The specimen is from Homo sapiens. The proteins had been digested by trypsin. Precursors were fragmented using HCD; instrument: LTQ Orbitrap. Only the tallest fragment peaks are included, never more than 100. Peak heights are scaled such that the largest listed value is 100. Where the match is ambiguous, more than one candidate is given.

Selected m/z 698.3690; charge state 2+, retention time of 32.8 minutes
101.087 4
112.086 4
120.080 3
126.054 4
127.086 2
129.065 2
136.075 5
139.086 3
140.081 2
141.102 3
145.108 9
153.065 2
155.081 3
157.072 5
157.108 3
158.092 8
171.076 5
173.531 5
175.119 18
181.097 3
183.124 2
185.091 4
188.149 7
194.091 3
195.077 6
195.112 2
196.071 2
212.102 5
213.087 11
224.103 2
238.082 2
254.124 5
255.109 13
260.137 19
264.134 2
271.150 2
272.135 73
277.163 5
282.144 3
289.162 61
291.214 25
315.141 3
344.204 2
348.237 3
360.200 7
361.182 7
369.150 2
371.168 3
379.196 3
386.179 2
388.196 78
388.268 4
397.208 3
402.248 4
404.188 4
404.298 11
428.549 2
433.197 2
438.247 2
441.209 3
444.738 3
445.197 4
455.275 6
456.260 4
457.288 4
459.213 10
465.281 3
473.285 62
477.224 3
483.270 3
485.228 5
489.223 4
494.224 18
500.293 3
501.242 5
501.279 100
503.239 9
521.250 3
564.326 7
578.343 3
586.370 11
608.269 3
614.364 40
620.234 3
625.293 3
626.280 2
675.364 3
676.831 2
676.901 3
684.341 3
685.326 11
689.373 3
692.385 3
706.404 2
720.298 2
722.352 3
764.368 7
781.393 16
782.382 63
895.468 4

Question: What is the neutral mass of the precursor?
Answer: (m/z − 1.00728) × 2 = 1394.723 Da.

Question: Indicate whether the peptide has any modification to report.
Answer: Yes, record an iTRAQ 4-plex tag on the N-terminus and deamidation on N9.

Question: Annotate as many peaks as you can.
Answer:
m/z 501.279: b3+
m/z 388.196: b2+
m/z 272.135: y2-NH3+
m/z 782.382: y7+
m/z 473.285: a3+
m/z 289.162: y2+
m/z 614.364: b4+
m/z 260.137: b1+
m/z 175.119: y1+
m/z 494.224: int(PPSPN[Deamidated])
m/z 586.370: a4+
m/z 685.326: y6+
m/z 213.087: int(PN[Deamidated])
m/z 145.108: intact tag
m/z 158.092: y1-NH3+
m/z 764.368: y7-H2O+
m/z 360.200: a2+
m/z 501.242: y4+
m/z 185.091: int(PS)
m/z 112.086: R-NH3 immonium
m/z 404.188: y3+
m/z 895.468: y8+
m/z 282.144: int(PPS)
m/z 483.270: b3-H2O+
m/z 371.168: b2-NH3+
m/z 157.108: y1-H2O+
m/z 608.269: int(PPSPN[Deamidated]N)
m/z 379.196: int(PPSP)
m/z 689.373: precursor-H2O++
m/z 271.150: y2-H2O+
m/z 264.134: int(PPS-H2O)
m/z 386.179: y3-H2O+
m/z 195.112: int(PP)

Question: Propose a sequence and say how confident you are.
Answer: [iTRAQ4plex]-DQLLPPSPN[Deamidated]NR
How sure: 0.99

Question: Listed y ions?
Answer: y1, y2, y3, y4, y6, y7 and y8.